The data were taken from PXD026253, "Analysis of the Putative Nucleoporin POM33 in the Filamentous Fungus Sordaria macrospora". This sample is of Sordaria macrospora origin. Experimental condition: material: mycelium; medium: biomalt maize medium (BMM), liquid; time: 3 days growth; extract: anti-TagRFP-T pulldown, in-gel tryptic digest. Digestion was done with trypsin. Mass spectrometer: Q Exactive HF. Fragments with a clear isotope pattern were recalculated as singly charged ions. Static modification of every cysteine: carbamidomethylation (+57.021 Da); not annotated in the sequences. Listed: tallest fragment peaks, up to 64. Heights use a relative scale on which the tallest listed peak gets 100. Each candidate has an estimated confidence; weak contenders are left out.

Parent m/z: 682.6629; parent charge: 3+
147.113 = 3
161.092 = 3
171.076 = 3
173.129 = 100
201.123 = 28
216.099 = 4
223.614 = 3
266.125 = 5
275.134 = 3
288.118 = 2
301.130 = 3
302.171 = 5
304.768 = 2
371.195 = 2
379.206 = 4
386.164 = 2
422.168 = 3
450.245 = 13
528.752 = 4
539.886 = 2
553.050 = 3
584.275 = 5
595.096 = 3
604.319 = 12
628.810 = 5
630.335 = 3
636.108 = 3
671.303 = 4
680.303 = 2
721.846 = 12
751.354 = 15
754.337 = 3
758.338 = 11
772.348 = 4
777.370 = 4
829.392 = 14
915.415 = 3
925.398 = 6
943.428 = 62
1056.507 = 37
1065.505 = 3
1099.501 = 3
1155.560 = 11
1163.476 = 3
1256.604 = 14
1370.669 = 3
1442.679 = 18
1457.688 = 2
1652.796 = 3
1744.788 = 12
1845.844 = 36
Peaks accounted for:
147.113	y1+
584.275	y5+
671.303	y6+
758.338	y7+
943.428	y9+
1056.507	y10+
528.752	y10++
1155.560	y11+
1256.604	y12+
628.810	y12++
1442.679	y14+
721.846	y14++
829.392	y16++
1744.788	y17+
1845.844	y18+
201.123	b2+
302.171	b3+
925.398	y9-H2O+
777.370	y15-NH3++
371.195	b4-H2O+
772.348	b8-H2O+
173.129	a2+
216.099	int. SQ
266.125	int. HQ
288.118	int. GET
Interpretation: SITSSQGETVIGQSSHQGDK
ID confidence: near certain, 99%
Lower-ranked matches: nothing close
Chemical formula: C82H136N26O35
Calculated mass: 2044.9661 Da
Precursor mass error: +0.4 ppm
Share of listed intensity explained: 79%
Bond coverage: 12 of 19
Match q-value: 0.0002
Protein match: Calcium-transporting ATPase (SMACR_03383, A0A8S8ZPZ8)
Neutral mass: 2044.967 Da
Order not shown by the fragments: S1-I2, S5-Q6, G7-E8, G12-Q13, H16-D19